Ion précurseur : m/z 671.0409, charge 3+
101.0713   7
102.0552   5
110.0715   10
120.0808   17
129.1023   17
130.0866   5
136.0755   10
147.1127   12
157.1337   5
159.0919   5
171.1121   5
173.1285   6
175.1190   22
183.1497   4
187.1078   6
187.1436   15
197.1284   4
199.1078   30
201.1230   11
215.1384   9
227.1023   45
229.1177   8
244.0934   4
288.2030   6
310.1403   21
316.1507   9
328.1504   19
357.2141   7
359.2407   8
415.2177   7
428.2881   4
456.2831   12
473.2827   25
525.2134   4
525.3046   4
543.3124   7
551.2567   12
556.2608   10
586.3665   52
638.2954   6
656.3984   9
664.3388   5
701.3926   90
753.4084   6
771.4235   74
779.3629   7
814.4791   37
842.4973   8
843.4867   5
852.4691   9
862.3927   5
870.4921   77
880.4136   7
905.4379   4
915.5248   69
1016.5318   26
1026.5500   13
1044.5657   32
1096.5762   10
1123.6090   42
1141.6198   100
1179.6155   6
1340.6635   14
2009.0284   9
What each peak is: 175.1190 = y1+ | 288.2030 = y2+ | 359.2407 = y3+ | 473.2827 = y4+ | 586.3665 = y5+ | 701.3926 = y6+ | 814.4791 = y7+ | 915.5248 = y8+ | 1044.5657 = y9+ | 1141.6198 = y10+ | 357.2141 = b3+ | 456.2831 = b4+ | 543.3124 = b5+ | 656.3984 = b6+ | 771.4235 = b7+ | 870.4921 = b8+ | 1026.5500 = y9-H2O+ | 1123.6090 = y10-H2O+ | 525.3046 = b5-H2O+ | 753.4084 = b7-H2O+ | 1179.6155 = b11-H2O+ | 428.2881 = a4+ | 842.4973 = a8+ | 173.1285 = int SI-CO | 187.1078 = int VS | 187.1436 = int TL-CO | 197.1284 = int VP | 199.1078 = int PE-CO | 201.1230 = int SI | 215.1384 = int TL | 227.1023 = int PE | 229.1177 = int LD | 310.1403 = int PET-H2O | 316.1507 = int SID | 328.1504 = int PET | 415.2177 = int LDVS | 556.2608 = int PETLD | 102.0552 = imm. E
Putative peptide: KLDVSIDVPETLDLNALR, probability 99%
Mods: none | Matched intensity: 80% | Bonds covered: 15 of 17 | Protein match: Ubiquitin carboxyl-terminal hydrolase (usp5, Q1MT86) | Position in protein: 585-602 | Taxon: Danio rerio | Precursor neutral mass: 2010.101 Da

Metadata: Species: Danio rerio. Recorded for this sample: material: larval heads. The proteins underwent trypsin digestion. The measurements were made on Q Exactive. Fragment peaks have been charge-reduced to 1+ wherever their charge could be determined.